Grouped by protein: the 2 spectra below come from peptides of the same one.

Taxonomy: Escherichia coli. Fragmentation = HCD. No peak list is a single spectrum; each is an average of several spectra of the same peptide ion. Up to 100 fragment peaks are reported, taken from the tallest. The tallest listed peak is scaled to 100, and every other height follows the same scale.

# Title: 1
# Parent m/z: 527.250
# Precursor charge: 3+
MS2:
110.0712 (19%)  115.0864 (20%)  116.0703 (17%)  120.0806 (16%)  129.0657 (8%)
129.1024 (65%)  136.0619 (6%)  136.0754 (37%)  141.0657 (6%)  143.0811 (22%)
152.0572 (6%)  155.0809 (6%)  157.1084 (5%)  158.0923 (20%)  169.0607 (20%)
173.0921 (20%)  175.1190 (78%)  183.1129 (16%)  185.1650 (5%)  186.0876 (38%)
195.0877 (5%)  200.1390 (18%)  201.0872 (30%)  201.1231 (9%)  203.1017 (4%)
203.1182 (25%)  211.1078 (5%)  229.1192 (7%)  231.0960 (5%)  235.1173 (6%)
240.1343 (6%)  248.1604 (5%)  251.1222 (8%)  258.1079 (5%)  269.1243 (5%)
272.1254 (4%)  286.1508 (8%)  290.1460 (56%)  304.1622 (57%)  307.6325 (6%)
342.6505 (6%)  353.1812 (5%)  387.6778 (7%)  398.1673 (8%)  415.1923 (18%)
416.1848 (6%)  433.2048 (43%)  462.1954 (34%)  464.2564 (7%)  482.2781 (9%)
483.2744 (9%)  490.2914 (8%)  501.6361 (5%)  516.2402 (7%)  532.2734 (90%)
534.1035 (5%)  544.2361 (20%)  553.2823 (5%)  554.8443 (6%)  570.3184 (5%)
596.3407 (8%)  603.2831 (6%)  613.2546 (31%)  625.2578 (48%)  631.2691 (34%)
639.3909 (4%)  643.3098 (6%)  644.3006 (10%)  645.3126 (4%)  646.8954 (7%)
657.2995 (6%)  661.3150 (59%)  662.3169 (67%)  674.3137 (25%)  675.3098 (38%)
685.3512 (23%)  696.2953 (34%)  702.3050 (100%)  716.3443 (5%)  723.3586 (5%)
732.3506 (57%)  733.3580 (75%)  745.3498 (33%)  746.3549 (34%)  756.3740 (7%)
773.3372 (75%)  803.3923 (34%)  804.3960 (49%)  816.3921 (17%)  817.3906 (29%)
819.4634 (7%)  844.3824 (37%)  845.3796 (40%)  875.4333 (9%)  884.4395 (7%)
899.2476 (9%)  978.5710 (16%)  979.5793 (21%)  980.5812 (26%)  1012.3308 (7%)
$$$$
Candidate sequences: {"KELQADAQAYGDDR": 0.99}
Labelled peaks: 136.0754 [immonium Y], 157.1084 [y1-H2O], 158.0923 [y1-NH3], 175.1190 [y1], 240.1343 [b2-H2O], 290.1460 [y2], 462.1954 [y4], 625.2578 [y5], 685.3512 [b6], 696.2953 [y6], 884.4395 [b8]

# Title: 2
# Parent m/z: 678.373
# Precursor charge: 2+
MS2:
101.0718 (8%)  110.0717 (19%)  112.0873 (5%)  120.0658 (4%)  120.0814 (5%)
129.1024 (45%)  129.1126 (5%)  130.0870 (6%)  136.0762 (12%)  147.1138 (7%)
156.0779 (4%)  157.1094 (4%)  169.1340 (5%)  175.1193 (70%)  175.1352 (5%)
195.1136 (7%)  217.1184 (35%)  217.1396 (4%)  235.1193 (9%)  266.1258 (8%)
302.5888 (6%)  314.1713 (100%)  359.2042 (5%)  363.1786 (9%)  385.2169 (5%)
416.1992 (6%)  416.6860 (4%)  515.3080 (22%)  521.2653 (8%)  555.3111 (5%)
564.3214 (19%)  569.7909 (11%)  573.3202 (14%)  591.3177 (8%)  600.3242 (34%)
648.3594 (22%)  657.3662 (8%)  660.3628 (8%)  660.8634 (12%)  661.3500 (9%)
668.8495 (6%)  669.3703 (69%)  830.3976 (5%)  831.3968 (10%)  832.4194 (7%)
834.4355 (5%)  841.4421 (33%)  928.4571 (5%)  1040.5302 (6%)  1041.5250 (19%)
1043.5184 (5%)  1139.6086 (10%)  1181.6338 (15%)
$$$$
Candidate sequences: {"IDRVEIDSPRR": 0.99}
Labelled peaks: 112.0873 [immonium R-NH3], 129.1126 [immonium R], 157.1094 [y1-H2O], 175.1193 [y1], 385.2169 [b3], 515.3080 [y4], 555.3111 [y9-H2O(2+)], 564.3214 [y9(2+)], 591.3177 [b10(2+)], 669.3703 [precursor-H2O(2+)], 841.4421 [b7], 928.4571 [b8], 1181.6338 [b10]

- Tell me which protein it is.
  DNA topoisomerase 4 subunit A (parC, P0AFI2).

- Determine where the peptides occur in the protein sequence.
  KELQADAQAYGDDR (463-476), IDRVEIDSPRR (734-744).

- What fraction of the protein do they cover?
  Residue count: 25 covered of 752 total (3%).